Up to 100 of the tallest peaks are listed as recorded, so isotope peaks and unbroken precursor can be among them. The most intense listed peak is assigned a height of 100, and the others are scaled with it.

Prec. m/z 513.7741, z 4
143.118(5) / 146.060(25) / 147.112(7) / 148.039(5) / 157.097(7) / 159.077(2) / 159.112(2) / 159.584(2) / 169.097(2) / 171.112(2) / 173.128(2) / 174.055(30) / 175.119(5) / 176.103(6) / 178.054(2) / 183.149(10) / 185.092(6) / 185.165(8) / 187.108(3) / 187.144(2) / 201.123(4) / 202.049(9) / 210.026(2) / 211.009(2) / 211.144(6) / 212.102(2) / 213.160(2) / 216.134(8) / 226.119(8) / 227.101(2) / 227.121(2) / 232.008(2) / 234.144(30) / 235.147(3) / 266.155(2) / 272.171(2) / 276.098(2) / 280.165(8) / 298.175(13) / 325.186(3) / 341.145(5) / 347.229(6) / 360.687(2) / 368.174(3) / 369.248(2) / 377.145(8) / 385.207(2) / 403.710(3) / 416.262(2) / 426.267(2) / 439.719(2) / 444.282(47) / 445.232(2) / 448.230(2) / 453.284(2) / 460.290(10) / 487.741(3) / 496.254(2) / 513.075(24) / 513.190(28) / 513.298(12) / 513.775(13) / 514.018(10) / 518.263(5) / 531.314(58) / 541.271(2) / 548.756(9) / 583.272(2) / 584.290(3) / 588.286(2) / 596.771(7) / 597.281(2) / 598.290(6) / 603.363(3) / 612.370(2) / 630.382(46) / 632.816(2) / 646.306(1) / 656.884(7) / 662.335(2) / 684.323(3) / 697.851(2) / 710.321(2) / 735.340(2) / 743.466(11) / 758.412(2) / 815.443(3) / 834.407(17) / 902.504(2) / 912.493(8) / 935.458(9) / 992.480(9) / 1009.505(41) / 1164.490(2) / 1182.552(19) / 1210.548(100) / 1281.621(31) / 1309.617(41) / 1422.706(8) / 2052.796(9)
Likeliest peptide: GGPEKHEVTGW[+31.9898]VLVSPLSK
How sure: 90%
Could also be: none
Mods: dioxidation on W11
Elemental formula: C92H146N24O29
Calculated mass: 2051.0688 Da
Backbone bonds with an ion: 14 of 18
Protein: Insulin-like growth factor-binding protein 7 (IGFBP7, Q16270)
Species: Homo sapiens
Precursor neutral mass: 2051.067 Da
Residues the ladder does not order: G1-P3, K5-E7
Labelled peaks:
mz,ion
147.112,y1
234.144,y2
347.229,y3
444.282,y4
531.314,y5
630.382,y6
743.466,y7
212.102,b3
341.145,b4
735.340,b7
368.174,b7++
834.407,b8
935.458,b9
992.480,b10
1210.548,b11
1309.617,b12
1422.706,b13
216.134,y2-H2O
426.267,y4-H2O
612.370,y6-H2O
226.119,b5-H2O++
588.286,b6-H2O
487.741,b10-H2O++
596.771,b11-H2O++
646.306,b12-H2O++
1182.552,a11
1281.621,a12
513.775,precursor++++
157.097,int(SP-CO)
159.077,int(TG)
159.112,int(VS-CO)
169.097,int(VS-H2O)
173.128,int(VT-CO)
183.149,int(PL-CO)
185.092,int(SP)
185.165,int(VL-CO)
187.108,int(VS)
201.123,int(VT)
211.144,int(PL)
213.160,int(VL)
227.101,int(PE)
276.098,int(GW[+31.9898])
280.165,int(SPL-H2O)
298.175,int(SPL)
377.145,int(TGW[+31.9898])
385.207,int(SPLS)
235.147,y2 iso1

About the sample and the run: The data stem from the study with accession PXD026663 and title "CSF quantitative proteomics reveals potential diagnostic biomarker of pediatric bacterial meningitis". The analysed material came from Homo sapiens. Conditions of this sample: material: cerebrospinal fluid. The digesting enzyme was trypsin. Data were collected on Q Exactive. Fragment m/z values are singly charged equivalents where a charge could be assigned, and as recorded otherwise.